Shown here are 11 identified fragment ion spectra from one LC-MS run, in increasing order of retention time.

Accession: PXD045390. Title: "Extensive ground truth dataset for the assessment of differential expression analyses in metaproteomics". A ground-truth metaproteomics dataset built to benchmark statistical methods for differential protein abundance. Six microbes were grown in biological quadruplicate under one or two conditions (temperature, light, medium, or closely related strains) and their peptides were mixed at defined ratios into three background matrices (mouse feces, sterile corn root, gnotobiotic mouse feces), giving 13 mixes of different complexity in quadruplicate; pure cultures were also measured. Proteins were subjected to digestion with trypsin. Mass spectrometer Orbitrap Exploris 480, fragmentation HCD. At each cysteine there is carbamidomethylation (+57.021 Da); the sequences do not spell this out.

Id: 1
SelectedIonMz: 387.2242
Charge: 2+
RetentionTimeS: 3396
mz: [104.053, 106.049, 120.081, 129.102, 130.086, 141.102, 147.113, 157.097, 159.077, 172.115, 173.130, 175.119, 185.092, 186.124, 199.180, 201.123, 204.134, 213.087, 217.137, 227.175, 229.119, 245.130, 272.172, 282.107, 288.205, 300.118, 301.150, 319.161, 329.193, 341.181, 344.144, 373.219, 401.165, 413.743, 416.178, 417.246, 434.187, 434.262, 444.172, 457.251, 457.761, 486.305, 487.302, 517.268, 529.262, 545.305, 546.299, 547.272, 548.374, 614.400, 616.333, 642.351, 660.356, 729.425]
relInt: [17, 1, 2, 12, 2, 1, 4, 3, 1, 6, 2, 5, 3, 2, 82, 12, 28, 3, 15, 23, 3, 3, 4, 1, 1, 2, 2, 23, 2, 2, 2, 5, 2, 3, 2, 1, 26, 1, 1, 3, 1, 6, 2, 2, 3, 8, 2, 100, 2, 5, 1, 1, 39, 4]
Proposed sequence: LLIDDGK [confident, 99%]
Formula: C34H60N8O12
Precursor error: +1.0 ppm
Matched intensity: 75%
Residues the ladder does not order: none
Ions assigned: 129.102 y1-H2O | 130.086 y1-NH3 | 147.113 y1 | 186.124 y2-H2O | 199.180 a2 | 201.123 int(ID-CO) | 204.134 y2 | 227.175 b2 | 229.119 int(ID) | 301.150 y3-H2O | 319.161 y3 | 344.144 int(IDD) | 401.165 int(IDDG) | 416.178 y4-H2O | 434.187 y4 | 529.262 y5-H2O | 547.272 y5 | 642.351 y6-H2O | 660.356 y6
Likely co-fragmented peptide: MLSPDKLTPR, 3+, precursor 386.55. Ions: 175.119 y1 | 245.130 b2 | 272.172 y2 | 373.219 y3 | 486.305 y4 | 614.400 y5 | 729.425 y6

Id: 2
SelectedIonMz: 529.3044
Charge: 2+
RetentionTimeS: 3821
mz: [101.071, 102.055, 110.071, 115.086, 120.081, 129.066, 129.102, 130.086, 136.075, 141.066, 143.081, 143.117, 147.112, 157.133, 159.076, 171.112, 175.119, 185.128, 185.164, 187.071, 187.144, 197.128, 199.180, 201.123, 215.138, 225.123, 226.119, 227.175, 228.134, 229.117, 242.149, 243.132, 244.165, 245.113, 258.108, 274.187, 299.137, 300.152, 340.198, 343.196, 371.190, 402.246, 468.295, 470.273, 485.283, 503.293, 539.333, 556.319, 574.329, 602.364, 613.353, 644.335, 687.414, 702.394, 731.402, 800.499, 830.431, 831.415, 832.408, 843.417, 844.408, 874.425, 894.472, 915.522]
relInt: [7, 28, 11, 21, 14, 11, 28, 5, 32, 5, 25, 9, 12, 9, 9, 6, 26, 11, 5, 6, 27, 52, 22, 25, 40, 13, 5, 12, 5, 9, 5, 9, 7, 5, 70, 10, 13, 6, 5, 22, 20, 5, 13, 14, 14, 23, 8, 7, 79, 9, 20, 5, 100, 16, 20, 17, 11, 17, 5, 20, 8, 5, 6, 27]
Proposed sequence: AADILATQVR [confident, 99%]
Formula: C45H80N14O15
Precursor error: +1.4 ppm
Matched intensity: 43%
Residues the ladder does not order: none
Ions assigned: 101.071 immonium Q | 115.086 a2 | 143.081 b2 | 175.119 y1 | 258.108 b3 | 274.187 y2 | 300.152 int(ADI) | 343.196 a4 | 371.190 b4 | 402.246 y3 | 485.283 y4-H2O | 503.293 y4 | 556.319 y5-H2O | 574.329 y5 | 687.414 y6 | 800.499 y7 | 915.522 y8

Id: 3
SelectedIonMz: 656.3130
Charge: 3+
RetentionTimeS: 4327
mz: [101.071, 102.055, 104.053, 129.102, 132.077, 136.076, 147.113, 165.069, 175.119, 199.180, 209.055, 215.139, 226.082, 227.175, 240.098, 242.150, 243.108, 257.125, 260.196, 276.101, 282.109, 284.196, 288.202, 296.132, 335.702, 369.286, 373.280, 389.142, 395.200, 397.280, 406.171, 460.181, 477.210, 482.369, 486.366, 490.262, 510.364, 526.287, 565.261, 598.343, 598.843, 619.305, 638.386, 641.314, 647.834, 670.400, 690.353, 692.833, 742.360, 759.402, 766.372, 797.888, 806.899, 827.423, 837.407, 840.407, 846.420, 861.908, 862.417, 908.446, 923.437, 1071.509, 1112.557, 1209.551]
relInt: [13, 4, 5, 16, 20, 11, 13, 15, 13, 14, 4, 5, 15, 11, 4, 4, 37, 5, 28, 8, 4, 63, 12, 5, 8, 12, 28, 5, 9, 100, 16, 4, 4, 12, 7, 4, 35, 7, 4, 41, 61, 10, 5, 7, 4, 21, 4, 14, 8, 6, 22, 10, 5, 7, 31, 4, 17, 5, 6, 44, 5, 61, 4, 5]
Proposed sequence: M(+15.99)QPPEAYDKWTTNELK [fairly confident, 90%]
Formula: C87H131N21O29S
Precursor error: +1.5 ppm
Matched intensity: 16%
Residues the ladder does not order: M1-Q2, P4-E14
Ions assigned: 101.071 immonium Q | 102.055 immonium E | 104.053 immonium M | 129.102 y1-H2O | 136.076 immonium Y | 147.113 y1 | 260.196 y2 | 276.101 b2 | 797.888 y13 2+ | 837.407 y14-H2O 2+ | 846.420 y14 2+
Likely co-fragmented peptide: NQYAAFESDLR, 2+, precursor 657.31. Ions: 175.119 y1 | 243.108 b2 | 288.202 y2 | 406.171 b3 | 477.210 b4 | 490.262 y4 | 619.305 y5 | 766.372 y6 | 908.446 y8 | 1071.509 y9

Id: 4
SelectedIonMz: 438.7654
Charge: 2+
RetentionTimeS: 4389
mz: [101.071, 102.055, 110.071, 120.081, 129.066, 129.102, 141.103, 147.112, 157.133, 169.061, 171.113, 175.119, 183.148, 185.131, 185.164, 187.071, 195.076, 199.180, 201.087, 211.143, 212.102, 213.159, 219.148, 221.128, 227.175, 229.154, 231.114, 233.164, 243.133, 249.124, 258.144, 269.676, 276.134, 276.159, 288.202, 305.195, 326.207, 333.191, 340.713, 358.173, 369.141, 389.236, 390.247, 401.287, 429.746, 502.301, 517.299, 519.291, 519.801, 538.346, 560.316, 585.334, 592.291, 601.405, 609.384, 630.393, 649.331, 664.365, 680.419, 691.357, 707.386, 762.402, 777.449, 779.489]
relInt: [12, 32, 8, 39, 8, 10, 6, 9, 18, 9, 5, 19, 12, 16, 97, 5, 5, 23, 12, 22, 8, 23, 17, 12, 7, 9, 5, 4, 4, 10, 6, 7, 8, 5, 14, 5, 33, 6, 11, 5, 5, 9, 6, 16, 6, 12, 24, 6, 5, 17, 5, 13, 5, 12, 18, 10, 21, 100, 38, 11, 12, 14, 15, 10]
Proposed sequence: VIFGALEK [confident, 99%]
Formula: C42H69N9O11
Precursor error: +5.2 ppm
Matched intensity: 39%
Residues the ladder does not order: G4-A5
Ions assigned: 102.055 immonium E | 120.081 immonium F | 129.102 y1-H2O | 147.112 y1 | 185.164 a2 | 213.159 b2 | 258.144 y2-H2O | 276.134 int(FGA) | 276.159 y2 | 389.236 y3 | 517.299 y5 | 664.365 y6 | 777.449 y7
Likely co-fragmented peptide: EGAEFVAAHIIR, 3+, precursor 438.24. Ions: 175.119 y1 | 187.071 b2 | 288.202 y2 | 401.287 y3 | 538.346 y4 | 609.384 y5 | 680.419 y6 | 779.489 y7

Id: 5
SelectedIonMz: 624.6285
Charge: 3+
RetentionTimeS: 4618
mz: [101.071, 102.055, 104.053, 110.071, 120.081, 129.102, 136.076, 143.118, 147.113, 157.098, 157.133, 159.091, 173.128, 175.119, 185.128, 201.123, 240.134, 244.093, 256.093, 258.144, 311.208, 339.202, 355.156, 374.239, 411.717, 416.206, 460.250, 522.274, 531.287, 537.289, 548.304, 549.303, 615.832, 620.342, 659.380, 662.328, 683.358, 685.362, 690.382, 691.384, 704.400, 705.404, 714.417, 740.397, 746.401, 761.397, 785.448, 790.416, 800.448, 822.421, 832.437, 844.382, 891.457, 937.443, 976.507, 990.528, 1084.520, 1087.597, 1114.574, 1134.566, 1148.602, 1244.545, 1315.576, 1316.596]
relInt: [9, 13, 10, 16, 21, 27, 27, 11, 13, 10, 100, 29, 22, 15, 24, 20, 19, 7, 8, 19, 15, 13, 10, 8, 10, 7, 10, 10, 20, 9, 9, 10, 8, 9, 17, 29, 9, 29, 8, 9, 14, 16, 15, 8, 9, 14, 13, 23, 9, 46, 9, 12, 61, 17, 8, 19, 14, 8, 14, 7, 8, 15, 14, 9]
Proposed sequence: AIDGTVACFDPAENVHR [fairly confident, 90%]
Formula: C79H122N24O27S
Precursor error: +0.3 ppm
Matched intensity: 34%
From protein: N5-carboxyaminoimidazole ribonucleotide synthase (purK, Q1MBZ7)
Residues: 194-210
Protein's organism: Rhizobium johnstonii
Residues the ladder does not order: A1-I2, D3-V6, P11-H16
Ions assigned: 102.055 immonium E | 110.071 immonium H | 120.081 immonium F | 157.133 a2 | 175.119 y1 | 185.128 b2 | 240.134 int(GTV-H2O) | 258.144 int(GTV) | 411.717 y7 2+ | 822.421 y7 | 844.382 y15 2+ | 937.443 y8 | 1084.520 y9 | 1244.545 y10 | 1315.576 y11

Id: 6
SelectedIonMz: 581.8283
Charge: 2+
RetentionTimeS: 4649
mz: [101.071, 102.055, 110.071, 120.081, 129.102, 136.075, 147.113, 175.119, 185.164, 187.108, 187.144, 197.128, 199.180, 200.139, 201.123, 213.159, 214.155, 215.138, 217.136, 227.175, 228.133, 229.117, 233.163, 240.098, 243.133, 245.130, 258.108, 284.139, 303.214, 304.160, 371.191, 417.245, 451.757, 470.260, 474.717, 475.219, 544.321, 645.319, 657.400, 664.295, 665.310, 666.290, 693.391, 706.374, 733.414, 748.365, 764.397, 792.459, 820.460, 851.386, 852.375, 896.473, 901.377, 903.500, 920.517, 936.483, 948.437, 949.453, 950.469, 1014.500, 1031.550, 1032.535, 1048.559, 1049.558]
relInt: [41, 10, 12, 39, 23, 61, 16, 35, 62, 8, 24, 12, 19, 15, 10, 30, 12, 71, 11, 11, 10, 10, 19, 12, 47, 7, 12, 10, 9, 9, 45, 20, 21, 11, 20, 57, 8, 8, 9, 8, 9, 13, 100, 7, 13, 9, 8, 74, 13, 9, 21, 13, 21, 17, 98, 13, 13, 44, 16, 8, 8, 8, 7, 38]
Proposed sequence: IEQVIYLER [confident, 99%]
Formula: C53H87N13O16
Precursor error: +2.3 ppm
Matched intensity: 58%
Residues the ladder does not order: I5-Y6
Ions assigned: 101.071 immonium Q | 102.055 immonium E | 136.075 immonium Y | 175.119 y1 | 185.164 int(VI-CO) | 200.139 int(QV-CO) | 213.159 int(VI) | 215.138 a2 | 228.133 int(QV) | 240.098 int(EQ-H2O) | 243.133 b2 | 258.108 int(EQ) | 304.160 y2 | 371.191 b3 | 417.245 y3 | 451.757 y7-H2O 2+ | 470.260 b4 | 693.391 y5 | 792.459 y6 | 920.517 y7 | 1031.550 y8-H2O | 1032.535 y8-NH3 | 1049.558 y8

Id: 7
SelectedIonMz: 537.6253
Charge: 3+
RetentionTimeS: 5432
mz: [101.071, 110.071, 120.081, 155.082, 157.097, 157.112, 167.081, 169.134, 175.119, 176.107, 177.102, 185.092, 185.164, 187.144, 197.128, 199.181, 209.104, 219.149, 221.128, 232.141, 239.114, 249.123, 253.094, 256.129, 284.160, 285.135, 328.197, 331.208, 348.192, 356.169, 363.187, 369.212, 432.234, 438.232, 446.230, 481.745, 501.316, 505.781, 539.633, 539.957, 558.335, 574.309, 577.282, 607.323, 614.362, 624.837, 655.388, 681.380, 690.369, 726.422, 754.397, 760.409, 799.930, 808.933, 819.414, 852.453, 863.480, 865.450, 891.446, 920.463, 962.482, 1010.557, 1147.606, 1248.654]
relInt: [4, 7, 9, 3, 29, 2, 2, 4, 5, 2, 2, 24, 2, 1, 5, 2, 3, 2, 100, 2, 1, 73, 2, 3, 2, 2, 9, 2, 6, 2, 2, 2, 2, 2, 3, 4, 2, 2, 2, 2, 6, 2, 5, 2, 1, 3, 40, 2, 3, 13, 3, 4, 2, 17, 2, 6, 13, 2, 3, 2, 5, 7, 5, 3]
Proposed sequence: VIDHLLTEIDVTDK [fairly confident, 90%]
Formula: C71H119N17O25
Precursor error: -1.4 ppm
Matched intensity: 5%
Residues the ladder does not order: V1-L6, D10-V11, T12-K14
Ions assigned: 110.071 immonium H | 185.164 a2 | 363.187 y3 | 577.282 y5 | 624.837 b11 2+ | 690.369 y6 | 819.414 y7 | 920.463 y8
Likely co-fragmented peptide: TFVPSPGTITHFHAPGGLGVR, 4+, precursor 537.79. Ions: 175.119 y1 | 249.123 b2 | 331.208 y3 | 348.192 b3 | 501.316 y5 | 558.335 y6 | 655.388 y7 | 726.422 y8 | 863.480 y9 | 1010.557 y10 | 1147.606 y11 | 1248.654 y12

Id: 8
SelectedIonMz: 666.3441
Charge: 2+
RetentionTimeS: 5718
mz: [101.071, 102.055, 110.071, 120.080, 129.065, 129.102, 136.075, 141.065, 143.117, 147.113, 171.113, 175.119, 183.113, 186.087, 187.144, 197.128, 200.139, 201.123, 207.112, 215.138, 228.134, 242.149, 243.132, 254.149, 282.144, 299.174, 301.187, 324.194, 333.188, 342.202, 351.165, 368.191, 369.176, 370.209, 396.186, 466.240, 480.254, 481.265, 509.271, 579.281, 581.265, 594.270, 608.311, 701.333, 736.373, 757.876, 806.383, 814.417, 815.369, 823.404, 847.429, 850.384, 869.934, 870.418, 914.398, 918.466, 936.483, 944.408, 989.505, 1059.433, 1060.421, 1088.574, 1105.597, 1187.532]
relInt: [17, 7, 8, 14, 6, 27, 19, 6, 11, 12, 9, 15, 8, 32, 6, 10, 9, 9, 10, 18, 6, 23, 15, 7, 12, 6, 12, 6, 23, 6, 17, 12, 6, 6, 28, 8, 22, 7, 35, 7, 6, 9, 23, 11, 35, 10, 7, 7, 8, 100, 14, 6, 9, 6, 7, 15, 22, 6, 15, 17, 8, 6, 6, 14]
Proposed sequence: (-17.03)-QVANLSQQFGTR [fairly confident, 90%]
Formula: C57H90N18O19
Precursor error: +8.0 ppm
Matched intensity: 52%
Residues the ladder does not order: Q1-A3, G10-T11
Ions assigned: 101.071 immonium Q | 120.080 immonium F | 143.117 int(VA-CO) | 171.113 int(VA) | 175.119 y1 | 183.113 a2 | 186.087 int(AN) | 200.139 int(NL-CO) | 201.123 int(LS) | 228.134 int(NL) | 254.149 a3 | 282.144 b3 | 333.188 y3 | 368.191 a4 | 396.186 b4 | 480.254 y4 | 509.271 b5 | 579.281 b6-NH3 | 608.311 y5 | 736.373 y6 | 806.383 y7-NH3 | 823.404 y7 | 936.483 y8

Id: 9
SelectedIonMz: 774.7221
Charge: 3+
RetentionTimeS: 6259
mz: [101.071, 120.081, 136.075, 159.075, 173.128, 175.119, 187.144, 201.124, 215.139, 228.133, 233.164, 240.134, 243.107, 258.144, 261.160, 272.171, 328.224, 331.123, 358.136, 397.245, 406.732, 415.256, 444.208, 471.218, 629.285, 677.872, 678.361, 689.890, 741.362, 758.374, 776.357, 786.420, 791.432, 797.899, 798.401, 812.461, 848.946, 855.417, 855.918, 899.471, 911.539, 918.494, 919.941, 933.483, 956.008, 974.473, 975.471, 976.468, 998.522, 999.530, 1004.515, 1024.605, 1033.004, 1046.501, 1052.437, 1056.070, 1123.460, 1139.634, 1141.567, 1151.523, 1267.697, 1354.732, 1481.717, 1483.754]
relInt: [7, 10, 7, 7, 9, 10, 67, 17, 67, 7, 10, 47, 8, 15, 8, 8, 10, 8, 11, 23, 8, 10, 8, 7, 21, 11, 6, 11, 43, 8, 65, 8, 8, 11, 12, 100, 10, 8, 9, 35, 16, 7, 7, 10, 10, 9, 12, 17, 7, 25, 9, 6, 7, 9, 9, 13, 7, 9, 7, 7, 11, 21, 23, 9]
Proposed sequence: ASVLNQDIPQDHAFFSTLYR [confident, 99%]
Formula: C105H156N28O32
Precursor error: +0.2 ppm
Matched intensity: 28%
Residues the ladder does not order: A1-S2, N5-Q6, P9-D11, F15-Y19
Ions assigned: 101.071 immonium Q | 120.081 immonium F | 136.075 immonium Y | 159.075 b2 | 175.119 y1 | 240.134 b3-H2O | 258.144 b3 | 358.136 int(NQD) | 471.218 int(LNQD) | 741.362 y12 2+ | 786.420 y6 | 797.899 y13 2+ | 798.401 y13 2+ 13C | 855.417 y14 2+ | 855.918 y14 2+ 13C | 933.483 y7 | 976.468 y16 2+ | 1004.515 y8 | 1033.004 y17 2+ | 1141.567 y9 | 1481.717 y12

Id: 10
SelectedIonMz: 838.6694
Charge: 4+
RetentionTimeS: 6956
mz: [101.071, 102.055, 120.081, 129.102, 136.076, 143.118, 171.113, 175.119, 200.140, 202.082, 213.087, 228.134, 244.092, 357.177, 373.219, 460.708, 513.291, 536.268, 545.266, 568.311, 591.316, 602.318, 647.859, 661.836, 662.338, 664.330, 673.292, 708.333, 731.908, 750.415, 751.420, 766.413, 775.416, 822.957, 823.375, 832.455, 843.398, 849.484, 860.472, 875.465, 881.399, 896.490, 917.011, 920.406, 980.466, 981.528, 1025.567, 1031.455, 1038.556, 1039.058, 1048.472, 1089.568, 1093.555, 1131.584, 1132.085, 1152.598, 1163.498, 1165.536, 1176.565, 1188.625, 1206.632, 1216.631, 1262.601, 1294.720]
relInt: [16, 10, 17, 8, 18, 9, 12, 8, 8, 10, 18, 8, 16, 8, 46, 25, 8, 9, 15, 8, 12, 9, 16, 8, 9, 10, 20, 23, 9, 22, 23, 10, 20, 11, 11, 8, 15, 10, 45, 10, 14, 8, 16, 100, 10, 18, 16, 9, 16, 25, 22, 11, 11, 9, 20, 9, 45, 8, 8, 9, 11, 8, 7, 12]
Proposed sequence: MPAVHGAPIHIGLPASIGIENLDQPDYGDPTR [fairly confident, 90%]
Formula: C148H231N41O46S
Precursor error: -6.9 ppm
Matched intensity: 66%
Residues the ladder does not order: M1-H5, G6-A7, P8-G12, P14-A15, I17-G18, P25-D26, G28-D29, P30-T31
Ions assigned: 101.071 immonium Q | 102.055 immonium E | 136.076 immonium Y | 143.118 int(AV-CO) | 171.113 int(AV) | 175.119 y1 | 200.140 int(NL-CO) | 213.087 int(PD) | 228.134 int(NL) | 244.092 int(EN) | 357.177 int(IEN) | 373.219 y3 | 460.708 y8 2+ | 536.268 b5 | 545.266 y5 | 591.316 b12 2+ | 647.859 b13 2+ | 664.330 b7 | 708.333 y6 | 731.908 b15 2+ | 766.413 b16-H2O 2+ | 775.416 b16 2+ | 822.957 b17-H2O 2+ | 860.472 b18 2+ | 917.011 b19 2+ | 920.406 y8 | 981.528 b20 2+ | 1031.455 y9-NH3 | 1038.556 b21 2+ | 1039.058 b21 2+ 13C | 1048.472 y9 | 1152.598 b23 2+ | 1163.498 y10 | 1216.631 b24 2+ | 1294.720 b13

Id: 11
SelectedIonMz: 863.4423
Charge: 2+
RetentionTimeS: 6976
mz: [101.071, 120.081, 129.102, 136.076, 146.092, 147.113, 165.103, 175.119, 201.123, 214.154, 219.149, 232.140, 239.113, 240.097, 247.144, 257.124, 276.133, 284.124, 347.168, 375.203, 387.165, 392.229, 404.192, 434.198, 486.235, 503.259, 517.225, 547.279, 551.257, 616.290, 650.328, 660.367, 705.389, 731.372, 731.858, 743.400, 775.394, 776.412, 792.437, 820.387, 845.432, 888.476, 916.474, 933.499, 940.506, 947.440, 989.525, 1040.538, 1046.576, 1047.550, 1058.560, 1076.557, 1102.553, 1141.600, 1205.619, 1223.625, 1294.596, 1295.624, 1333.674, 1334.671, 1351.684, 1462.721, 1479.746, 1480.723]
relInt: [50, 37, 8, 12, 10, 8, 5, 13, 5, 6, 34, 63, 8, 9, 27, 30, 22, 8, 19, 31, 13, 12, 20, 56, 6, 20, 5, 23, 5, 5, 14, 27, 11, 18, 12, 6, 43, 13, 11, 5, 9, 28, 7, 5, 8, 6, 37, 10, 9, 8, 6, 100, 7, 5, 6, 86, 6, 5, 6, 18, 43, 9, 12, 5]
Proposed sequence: VFQQFSTLDLISDGR [confident, 99%]
Formula: C77H120N20O25
Precursor error: -1.9 ppm
Matched intensity: 77%
Residues the ladder does not order: V1-F2
Ions assigned: 101.071 immonium Q | 120.081 immonium F | 175.119 y1 | 201.123 int(IS) | 219.149 a2 | 232.140 y2 | 247.144 b2 | 257.124 int(QQ) | 276.133 int(FQ) | 347.168 y3 | 375.203 b3 | 404.192 int(FQQ) | 434.198 y4 | 486.235 b4-NH3 | 503.259 b4 | 547.279 y5 | 551.257 int(FQQF) | 650.328 b5 | 660.367 y6 | 731.372 y13-H2O 2+ | 731.858 y13-NH3 2+ | 775.394 y7 | 888.476 y8 | 989.525 y9 | 1076.557 y10 | 1205.619 y11-H2O | 1223.625 y11 | 1333.674 y12-H2O | 1351.684 y12 | 1462.721 y13-NH3 | 1479.746 y13